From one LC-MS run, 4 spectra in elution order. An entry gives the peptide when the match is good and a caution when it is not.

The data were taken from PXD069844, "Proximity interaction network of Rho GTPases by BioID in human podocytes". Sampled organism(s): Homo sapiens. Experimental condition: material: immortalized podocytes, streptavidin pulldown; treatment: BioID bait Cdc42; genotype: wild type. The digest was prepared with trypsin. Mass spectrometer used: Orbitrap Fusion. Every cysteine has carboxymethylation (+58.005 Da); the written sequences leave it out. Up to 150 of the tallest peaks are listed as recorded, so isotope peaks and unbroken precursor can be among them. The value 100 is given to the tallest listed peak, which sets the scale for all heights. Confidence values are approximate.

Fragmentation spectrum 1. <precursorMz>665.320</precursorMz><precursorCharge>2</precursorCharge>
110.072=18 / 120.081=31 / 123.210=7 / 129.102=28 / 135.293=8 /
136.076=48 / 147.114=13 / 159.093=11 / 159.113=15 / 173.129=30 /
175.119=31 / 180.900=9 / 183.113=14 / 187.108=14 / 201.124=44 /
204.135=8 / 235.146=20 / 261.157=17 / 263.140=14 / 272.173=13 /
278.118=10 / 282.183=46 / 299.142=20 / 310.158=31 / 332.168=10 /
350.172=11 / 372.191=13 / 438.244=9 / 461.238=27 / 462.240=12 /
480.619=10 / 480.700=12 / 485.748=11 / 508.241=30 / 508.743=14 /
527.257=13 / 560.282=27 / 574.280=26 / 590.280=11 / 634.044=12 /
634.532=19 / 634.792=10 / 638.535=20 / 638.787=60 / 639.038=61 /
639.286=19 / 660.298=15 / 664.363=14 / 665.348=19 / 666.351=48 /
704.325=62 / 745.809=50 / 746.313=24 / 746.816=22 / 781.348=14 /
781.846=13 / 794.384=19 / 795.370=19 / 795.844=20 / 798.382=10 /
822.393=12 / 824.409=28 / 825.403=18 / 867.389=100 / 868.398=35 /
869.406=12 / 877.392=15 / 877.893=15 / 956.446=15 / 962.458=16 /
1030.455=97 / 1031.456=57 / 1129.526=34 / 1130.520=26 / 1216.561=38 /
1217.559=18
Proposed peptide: ISVYYNEAT(+27.99)GGK
Reliability: 90%
PTMs: formylation on T9; Intensity explained: 47%; Measured neutral mass: 1328.625 Da
Fragment ions: 867.39 -> y8; 1030.46 -> y9; 704.33 -> y7; 1031.46 -> y9 isotope; 136.08 -> imm(Y); 282.18 -> b3-H2O; 201.12 -> b2; 1216.56 -> y11; 868.40 -> y8 isotope; 1129.53 -> y10; 173.13 -> a2; 129.10 -> y1-H2O; 461.24 -> y5; 1130.52 -> y10 isotope; 235.15 -> internal VY-CO; 1217.56 -> y11 isotope; 261.16 -> y3; 183.11 -> b2-H2O; 187.11 -> y2-NH3; 263.14 -> internal VY; 372.19 -> y4-H2O; 147.11 -> y1; 869.41 -> y8 2nd isotope; 462.24 -> y5 isotope; 350.17 -> internal SVY; 590.28 -> y6; 278.12 -> internal YN; 204.14 -> y2

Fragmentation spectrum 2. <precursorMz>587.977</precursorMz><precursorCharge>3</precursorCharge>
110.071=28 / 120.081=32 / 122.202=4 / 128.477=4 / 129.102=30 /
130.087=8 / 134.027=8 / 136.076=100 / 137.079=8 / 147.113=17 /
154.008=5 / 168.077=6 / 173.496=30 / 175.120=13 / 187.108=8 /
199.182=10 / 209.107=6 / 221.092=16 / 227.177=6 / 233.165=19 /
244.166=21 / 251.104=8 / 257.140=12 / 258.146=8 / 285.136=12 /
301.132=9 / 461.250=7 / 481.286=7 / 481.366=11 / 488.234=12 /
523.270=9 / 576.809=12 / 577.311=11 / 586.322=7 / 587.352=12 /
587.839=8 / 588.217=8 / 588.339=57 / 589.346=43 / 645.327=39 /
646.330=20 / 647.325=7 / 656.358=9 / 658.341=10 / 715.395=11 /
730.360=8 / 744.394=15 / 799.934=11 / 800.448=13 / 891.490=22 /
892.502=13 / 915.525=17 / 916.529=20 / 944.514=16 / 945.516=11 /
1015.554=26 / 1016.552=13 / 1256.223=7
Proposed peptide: YGLIYHASLVGQTS(+27.99)PK
Reliability: 65%
Alternative assignments: YGLIYHASLVGQT(+27.99)SPK, probability 25%
The site of the modification is ambiguous.
Measured neutral mass: 1760.909 Da
Fragment ions for the first candidate: 136.08 -> imm(Y); 645.33 -> y6; 129.10 -> y1-H2O; 110.07 -> imm(H); 1015.55 -> y10; 244.17 -> y2; 646.33 -> y6 isotope; 147.11 -> y1; 944.51 -> y9; 221.09 -> b2; 744.39 -> y7; 1016.55 -> y10 isotope; 576.81 -> y11++; 945.52 -> y9 isotope; 799.93 -> y15++; 577.31 -> y11++ isotope; 199.18 -> internal LI-CO; 658.34 -> y12++; 301.13 -> internal YH; 137.08 -> imm(Y) isotope; 130.09 -> y1-NH3; 227.18 -> internal LI; 209.11 -> internal HA

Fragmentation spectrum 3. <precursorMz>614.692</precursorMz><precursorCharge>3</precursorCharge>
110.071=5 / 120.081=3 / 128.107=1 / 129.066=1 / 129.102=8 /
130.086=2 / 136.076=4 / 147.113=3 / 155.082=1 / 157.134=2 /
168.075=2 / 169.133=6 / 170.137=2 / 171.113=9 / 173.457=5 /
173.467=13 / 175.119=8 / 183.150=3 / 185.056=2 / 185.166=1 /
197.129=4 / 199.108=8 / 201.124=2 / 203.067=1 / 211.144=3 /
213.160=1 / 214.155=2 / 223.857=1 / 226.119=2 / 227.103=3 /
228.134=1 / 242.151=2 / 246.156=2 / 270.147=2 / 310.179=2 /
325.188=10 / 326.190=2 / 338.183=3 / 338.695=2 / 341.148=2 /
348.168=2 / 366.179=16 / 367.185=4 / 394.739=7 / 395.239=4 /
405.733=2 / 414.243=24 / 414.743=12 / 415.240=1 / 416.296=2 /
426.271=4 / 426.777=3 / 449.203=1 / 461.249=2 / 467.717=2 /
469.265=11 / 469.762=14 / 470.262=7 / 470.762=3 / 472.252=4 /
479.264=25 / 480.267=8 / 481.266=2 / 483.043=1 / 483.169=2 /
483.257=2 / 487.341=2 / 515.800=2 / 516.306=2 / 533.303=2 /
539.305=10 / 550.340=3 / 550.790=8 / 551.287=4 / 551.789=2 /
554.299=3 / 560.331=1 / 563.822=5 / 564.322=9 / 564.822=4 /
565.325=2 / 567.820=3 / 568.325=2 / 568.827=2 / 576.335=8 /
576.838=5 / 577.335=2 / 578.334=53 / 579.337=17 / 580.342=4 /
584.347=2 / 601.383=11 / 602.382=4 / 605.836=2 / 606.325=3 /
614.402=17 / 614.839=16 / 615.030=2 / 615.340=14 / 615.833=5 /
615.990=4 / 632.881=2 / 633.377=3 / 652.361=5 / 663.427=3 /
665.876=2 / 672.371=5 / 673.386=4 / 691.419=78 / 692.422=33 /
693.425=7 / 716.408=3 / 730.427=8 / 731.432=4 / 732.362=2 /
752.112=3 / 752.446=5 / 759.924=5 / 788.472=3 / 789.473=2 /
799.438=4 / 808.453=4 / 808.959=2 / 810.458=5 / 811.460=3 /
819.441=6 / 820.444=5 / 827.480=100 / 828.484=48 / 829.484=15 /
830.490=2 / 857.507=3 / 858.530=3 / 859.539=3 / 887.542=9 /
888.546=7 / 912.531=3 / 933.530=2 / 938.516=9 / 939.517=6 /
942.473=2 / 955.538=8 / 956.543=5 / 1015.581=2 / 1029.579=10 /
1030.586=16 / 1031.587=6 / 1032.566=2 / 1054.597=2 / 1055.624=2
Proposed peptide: (+27.99)-ISHLVLPVQPENALKR
Reliability: 70%
Alternative assignments: IS(+27.99)HLVLPVQPENALKR, probability 10%
The site of the modification is ambiguous.
Measured neutral mass: 1841.054 Da
Fragment ions for the first candidate: 827.48 -> y7; 691.42 -> b6; 578.33 -> b5; 828.48 -> y7 isotope; 692.42 -> b6 isotope; 479.26 -> b4; 414.24 -> y7++; 579.34 -> b5 isotope; 366.18 -> b3; 829.48 -> y7 2nd isotope; 469.76 -> y8-NH3++; 414.74 -> y7++ isotope; 601.38 -> y5; 469.27 -> y8-H2O++; 325.19 -> internal PVQ; 887.54 -> b8; 938.52 -> y8-NH3; 175.12 -> y1; 199.11 -> internal PE-CO; 480.27 -> b4 isotope; 730.43 -> y6; 576.34 -> y10++; 955.54 -> y8; 693.43 -> b6 2nd isotope; 888.55 -> b8 isotope; 470.26 -> y8-NH3++ isotope; 394.74 -> b7++; 169.13 -> internal PV-CO; 939.52 -> y8-NH3 isotope; 810.46 -> y7-NH3; 576.84 -> y10++ isotope; 956.54 -> y8 isotope; 110.07 -> imm(H); 551.29 -> internal PVQPE; 197.13 -> internal PV; 602.38 -> y5 isotope; 731.43 -> y6 isotope; 395.24 -> b7++ isotope; 367.19 -> b3 isotope; 580.34 -> b5 2nd isotope; 183.15 -> internal LP-CO; 811.46 -> y7-NH3 isotope; 788.47 -> b7; 470.76 -> y8-NH3++ 2nd isotope; 227.10 -> internal PE; 663.43 -> a6; 211.14 -> internal LP; 550.34 -> a5; 567.82 -> y10-NH3++; 338.18 -> a3; 633.38 -> y11++ isotope; 201.12 -> a2; 789.47 -> b7 isotope; 830.49 -> y7 3rd isotope; 487.34 -> y4; 226.12 -> internal QP; 632.88 -> y11++; 1054.60 -> y9; 416.30 -> y3; 326.19 -> internal PVQ isotope; 577.34 -> y10++ 2nd isotope; 348.17 -> b3-H2O; 461.25 -> b4-H2O; 568.83 -> y10-NH3++ 2nd isotope; 568.33 -> y10-NH3++ isotope; 341.15 -> internal PEN; 405.73 -> y7-NH3++; 170.14 -> internal PV-CO isotope; 228.13 -> internal VQ; 185.17 -> internal LV-CO; 213.16 -> internal LV

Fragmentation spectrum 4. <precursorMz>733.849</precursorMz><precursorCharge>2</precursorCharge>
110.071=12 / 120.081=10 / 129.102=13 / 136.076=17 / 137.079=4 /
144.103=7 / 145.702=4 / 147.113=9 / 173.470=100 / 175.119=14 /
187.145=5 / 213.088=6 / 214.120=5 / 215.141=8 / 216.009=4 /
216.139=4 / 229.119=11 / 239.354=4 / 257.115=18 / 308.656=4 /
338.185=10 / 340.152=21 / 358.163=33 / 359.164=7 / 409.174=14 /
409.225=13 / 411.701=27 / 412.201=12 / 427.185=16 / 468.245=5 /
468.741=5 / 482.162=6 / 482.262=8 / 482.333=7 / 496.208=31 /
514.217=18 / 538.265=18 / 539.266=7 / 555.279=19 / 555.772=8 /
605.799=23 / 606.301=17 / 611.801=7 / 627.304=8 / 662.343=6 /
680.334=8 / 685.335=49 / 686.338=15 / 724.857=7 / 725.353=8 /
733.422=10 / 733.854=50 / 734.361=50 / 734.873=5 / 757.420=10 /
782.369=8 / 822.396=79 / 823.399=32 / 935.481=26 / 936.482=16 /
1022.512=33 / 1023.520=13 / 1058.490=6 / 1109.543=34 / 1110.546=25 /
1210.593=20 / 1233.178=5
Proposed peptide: (+27.99)-DITSSIHFEAYR
Reliability: 90%
PTMs: formylation on the N-terminus; Intensity explained: 73%; Measured neutral mass: 1465.683 Da
Fragment ions: 822.40 -> y6; 734.36 -> p++ isotope; 733.85 -> p++; 685.34 -> y5; 1109.54 -> y9; 1022.51 -> y8; 358.16 -> b3; 823.40 -> y6 isotope; 411.70 -> y6++; 935.48 -> y7; 1110.55 -> y9 isotope; 605.80 -> y10++; 340.15 -> b3-H2O; 1210.59 -> y10; 555.28 -> y9++; 257.12 -> b2; 514.22 -> b5-H2O; 538.27 -> y4; 136.08 -> imm(Y); 606.30 -> y10++ isotope; 427.19 -> b4-H2O; 936.48 -> y7 isotope; 686.34 -> y5 isotope; 175.12 -> y1; 1023.52 -> y8 isotope; 409.23 -> y3; 110.07 -> imm(H); 412.20 -> y6++ isotope; 229.12 -> a2; 120.08 -> imm(F); 338.19 -> y2; 782.37 -> b7; 627.30 -> b6-H2O; 215.14 -> internal IT; 539.27 -> y4 isotope; 359.16 -> b3 isotope; 662.34 -> y11++; 1058.49 -> b9; 187.15 -> internal IT-CO; 468.25 -> y7++; 137.08 -> imm(Y) isotope